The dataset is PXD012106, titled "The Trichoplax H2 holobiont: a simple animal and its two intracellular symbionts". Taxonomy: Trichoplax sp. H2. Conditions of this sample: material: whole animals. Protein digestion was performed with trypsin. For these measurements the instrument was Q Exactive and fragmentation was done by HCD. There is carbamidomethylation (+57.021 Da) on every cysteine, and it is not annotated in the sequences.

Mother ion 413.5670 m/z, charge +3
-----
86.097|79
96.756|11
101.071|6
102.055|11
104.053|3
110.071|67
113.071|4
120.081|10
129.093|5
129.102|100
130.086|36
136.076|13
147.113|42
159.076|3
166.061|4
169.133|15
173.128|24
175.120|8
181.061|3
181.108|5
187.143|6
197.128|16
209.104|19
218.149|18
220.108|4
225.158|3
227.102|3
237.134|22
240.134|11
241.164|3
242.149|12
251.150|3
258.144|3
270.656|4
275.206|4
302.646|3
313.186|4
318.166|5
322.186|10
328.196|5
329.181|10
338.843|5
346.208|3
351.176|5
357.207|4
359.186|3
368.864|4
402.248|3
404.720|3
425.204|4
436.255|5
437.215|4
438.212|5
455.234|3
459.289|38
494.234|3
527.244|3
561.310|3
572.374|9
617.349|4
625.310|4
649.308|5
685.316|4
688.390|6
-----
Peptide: VHNSQTILQAK
P(correct): 0.99
Mods: none; Molecular formula: C53H91N17O17; Theoretical neutral mass: 1237.6779 Da; Intensity explained: 63%; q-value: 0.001; Source protein: Ubiquitin-like domain-containing protein (TRIADDRAFT_28315, B3S315); Protein positions: 146-156
Fragment annotation: {"y1": 147.113, "y2": 218.149, "y3": 346.208, "y4": 459.289, "y5": 572.374, "b2": 237.134, "b3": 351.176, "b4": 438.212, "y1-H2O": 129.102, "y1-NH3": 130.086, "y3-H2O": 328.196, "y3-NH3": 329.181, "y10-H2O++": 561.310, "b6-H2O": 649.308, "int(LQ)": 242.149, "int(LQA)": 313.186, "imm. L/I": 86.097, "imm. Q": 101.071, "imm. H": 110.071}